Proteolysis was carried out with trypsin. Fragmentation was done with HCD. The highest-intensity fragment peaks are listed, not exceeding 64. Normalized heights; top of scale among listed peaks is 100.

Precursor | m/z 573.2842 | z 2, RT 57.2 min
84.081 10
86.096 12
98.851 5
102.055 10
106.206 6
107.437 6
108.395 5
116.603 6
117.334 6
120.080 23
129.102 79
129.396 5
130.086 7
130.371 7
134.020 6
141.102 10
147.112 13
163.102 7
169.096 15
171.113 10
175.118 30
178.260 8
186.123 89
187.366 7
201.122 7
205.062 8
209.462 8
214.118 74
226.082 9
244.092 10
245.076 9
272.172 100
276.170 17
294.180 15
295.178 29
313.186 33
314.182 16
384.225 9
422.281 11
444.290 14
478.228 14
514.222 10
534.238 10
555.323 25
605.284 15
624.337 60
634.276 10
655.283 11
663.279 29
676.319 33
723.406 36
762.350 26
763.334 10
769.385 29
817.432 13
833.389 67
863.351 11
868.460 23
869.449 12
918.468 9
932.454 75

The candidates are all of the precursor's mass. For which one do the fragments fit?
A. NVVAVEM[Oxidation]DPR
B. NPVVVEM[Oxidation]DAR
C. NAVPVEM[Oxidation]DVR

A: NVVAVEM[Oxidation]DPR.

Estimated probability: 99%
Fragment assignments:
y2: 272.172
a2: 186.123
y8: 932.454
b2: 214.118
y7: 833.389
b3: 313.186
y1: 175.118
b3-H2O: 295.178
y7-CH4SO: 769.385
y5: 663.279
y6: 762.350
y8-CH4SO: 868.460
immonium E: 102.055
int. VA: 171.113
y4: 534.238
b4: 384.225